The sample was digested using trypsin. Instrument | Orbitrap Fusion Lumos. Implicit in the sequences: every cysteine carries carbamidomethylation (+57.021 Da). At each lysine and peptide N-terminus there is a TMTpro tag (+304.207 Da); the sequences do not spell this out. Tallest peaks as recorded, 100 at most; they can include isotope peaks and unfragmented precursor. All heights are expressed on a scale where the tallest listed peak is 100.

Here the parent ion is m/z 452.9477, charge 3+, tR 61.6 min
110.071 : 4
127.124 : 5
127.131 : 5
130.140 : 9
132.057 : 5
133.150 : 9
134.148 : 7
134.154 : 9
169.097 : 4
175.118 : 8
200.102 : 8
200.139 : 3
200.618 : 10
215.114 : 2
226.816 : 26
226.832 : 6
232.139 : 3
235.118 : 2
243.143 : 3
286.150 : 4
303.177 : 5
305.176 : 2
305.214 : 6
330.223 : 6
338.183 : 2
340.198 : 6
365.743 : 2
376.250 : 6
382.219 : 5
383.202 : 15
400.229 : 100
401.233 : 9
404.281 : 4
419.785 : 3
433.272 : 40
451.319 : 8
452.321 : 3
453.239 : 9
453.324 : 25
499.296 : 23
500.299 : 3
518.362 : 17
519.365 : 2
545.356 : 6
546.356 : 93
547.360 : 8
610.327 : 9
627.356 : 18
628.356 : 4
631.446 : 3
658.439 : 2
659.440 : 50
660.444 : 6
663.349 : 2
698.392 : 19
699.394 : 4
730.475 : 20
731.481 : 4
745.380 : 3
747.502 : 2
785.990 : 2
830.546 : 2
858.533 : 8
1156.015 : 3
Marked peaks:
175.12 → y1
232.14 → y2
303.18 → y3
400.23 → y4
200.62 → y4²⁺
499.30 → y5
627.36 → y6
698.39 → y7
376.25 → b1
433.27 → b2
546.36 → b3
659.44 → b4
730.48 → b5
858.53 → b6
215.11 → y2-NH3
286.15 → y3-NH3
382.22 → y4-H2O
383.20 → y4-NH3
610.33 → y6-NH3
518.36 → a3
631.45 → a4
169.10 → internal PA
200.10 → internal AQ
305.21 → whole tag
127.12 → tag reporter
127.13 → tag reporter
130.14 → tag reporter
133.15 → tag reporter
134.15 → tag reporter
134.15 → tag reporter
401.23 → y4 13C
500.30 → y5 13C
519.37 → a3 13C
547.36 → b3 13C
628.36 → y6 13C
660.44 → b4 13C
699.39 → y7 13C
731.48 → b5 13C
Best hit: AGILAQVPAGR (99%)
Modified residues: only the fixed ones | Chemical formula: C54[13C]7H106N16[15N]2O16 | Calculated monoisotopic mass: 1355.8210 Da | Precursor mass error: +0.2 ppm | Explained intensity: 80% | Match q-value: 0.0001 | Neutral mass: 1355.821 Da